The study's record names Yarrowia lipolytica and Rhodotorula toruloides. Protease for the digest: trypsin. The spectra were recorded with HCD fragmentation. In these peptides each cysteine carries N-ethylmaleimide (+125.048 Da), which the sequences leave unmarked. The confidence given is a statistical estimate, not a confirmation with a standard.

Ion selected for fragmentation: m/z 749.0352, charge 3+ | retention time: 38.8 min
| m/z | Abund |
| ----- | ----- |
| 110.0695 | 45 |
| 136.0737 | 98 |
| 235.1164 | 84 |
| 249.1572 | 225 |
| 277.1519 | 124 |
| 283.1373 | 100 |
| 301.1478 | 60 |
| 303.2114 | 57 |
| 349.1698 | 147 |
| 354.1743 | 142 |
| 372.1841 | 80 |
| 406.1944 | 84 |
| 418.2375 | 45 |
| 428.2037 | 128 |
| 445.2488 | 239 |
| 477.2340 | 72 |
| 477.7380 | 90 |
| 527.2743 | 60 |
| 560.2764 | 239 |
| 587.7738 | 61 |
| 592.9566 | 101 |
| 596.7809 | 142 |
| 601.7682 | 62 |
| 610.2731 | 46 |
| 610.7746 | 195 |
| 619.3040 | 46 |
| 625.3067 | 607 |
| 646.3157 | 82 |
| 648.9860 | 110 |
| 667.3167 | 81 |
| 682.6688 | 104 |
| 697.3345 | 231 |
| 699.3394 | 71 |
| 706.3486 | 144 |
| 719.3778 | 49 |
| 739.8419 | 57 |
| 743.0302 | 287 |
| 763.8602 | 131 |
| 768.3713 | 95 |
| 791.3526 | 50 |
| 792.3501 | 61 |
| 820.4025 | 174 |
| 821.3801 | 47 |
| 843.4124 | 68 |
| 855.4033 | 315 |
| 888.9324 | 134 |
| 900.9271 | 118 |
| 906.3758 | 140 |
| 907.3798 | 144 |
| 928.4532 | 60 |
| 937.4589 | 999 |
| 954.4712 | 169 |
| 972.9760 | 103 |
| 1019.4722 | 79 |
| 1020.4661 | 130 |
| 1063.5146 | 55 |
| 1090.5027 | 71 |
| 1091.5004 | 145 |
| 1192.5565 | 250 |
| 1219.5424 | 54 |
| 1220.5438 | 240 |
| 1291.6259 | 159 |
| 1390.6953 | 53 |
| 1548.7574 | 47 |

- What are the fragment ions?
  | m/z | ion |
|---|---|
| 110.0695 | imm. H |
| 235.1164 | int PH |
| 283.1373 | b4-18 |
| 301.1478 | b4 |
| 349.1698 | y6^2 |
| 354.1743 | b5-18 |
| 372.1841 | b5 |
| 428.2037 | y8^2 |
| 445.2488 | y4 |
| 477.7380 | y9^2 |
| 527.2743 | y10^2 |
| 560.2764 | y5 |
| 587.7738 | b13-18^2 |
| 596.7809 | b13^2 |
| 646.3157 | b14^2 |
| 682.6688 | y20^3 |
| 697.3345 | y6 |
| 699.3394 | y14^2 |
| 706.3486 | y21^3 |
| 719.3778 | b8 |
| 743.0302 | prec-18^3 |
| 763.8602 | y15^2 |
| 768.3713 | y7 |
| 820.4025 | y16^2 |
| 843.4124 | b18^2 |
| 855.4033 | y8 |
| 888.9324 | y17^2 |
| 900.9271 | b19^2 |
| 928.4532 | y18-18^2 |
| 937.4589 | y18^2 |
| 954.4712 | y9 |
| 972.9760 | y19^2 |
| 1063.5146 | b12 |
| 1192.5565 | b13 |
| 1291.6259 | b14 |
| 1390.6953 | b15 |
| 1548.7574 | b17 |

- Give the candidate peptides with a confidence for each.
  GAATAPHLESGAEVVSAHDGVNR - almost certain
Apparently also in the isolation window: YLEALDEEDDRK (2+), giving b2 277.1519, y2 303.2114, b3 406.1944, y3 418.2375, b4 477.2340, y6 791.3526, y7 906.3758, y9 1090.5027, y10 1219.5424